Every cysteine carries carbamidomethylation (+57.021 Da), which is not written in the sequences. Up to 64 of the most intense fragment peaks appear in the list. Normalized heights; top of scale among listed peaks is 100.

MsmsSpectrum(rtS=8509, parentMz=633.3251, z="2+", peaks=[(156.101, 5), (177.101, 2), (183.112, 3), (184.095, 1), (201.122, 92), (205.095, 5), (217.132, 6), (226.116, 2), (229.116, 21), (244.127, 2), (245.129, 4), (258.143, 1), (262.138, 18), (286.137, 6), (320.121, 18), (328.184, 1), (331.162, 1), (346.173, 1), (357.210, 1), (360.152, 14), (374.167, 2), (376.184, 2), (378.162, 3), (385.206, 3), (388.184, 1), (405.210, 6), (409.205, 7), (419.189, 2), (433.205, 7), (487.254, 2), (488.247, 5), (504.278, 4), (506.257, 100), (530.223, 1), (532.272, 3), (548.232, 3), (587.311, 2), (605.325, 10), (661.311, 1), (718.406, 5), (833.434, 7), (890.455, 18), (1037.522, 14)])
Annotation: internal-FG-CO (177.101); a(2) (201.122); internal-FG (205.095); internal-PF-CO (217.132); b(2) (229.116); y(2)-H2O (244.127); internal-PF (245.129); y(2) (262.138); internal-GDL (286.137); internal-FGD (320.121); internal-DLV (328.184); internal-PFD (360.152); b(3) (376.184); internal-GDLV (385.206); a(4) (405.210); y(3) (409.205); b(4) (433.205); y(4)-H2O (488.247); y(4) (506.257); b(5)-H2O (530.223); b(5) (548.232); y(5)-H2O (587.311); y(5) (605.325); b(6) (661.311); y(6) (718.406); y(7) (833.434); y(8) (890.455); y(9) (1037.522)
Suggested sequence: DIFGDLVPFDK (confidence 99%)
Calculated monoisotopic mass: 1264.6340 Da; Precursor mass error: +1.3 ppm; Intensity explained: 92%; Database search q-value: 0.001; Order taken from the database: D1-I2, D10-K11

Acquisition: Protease used: trypsin. Analysis was carried out on Q Exactive.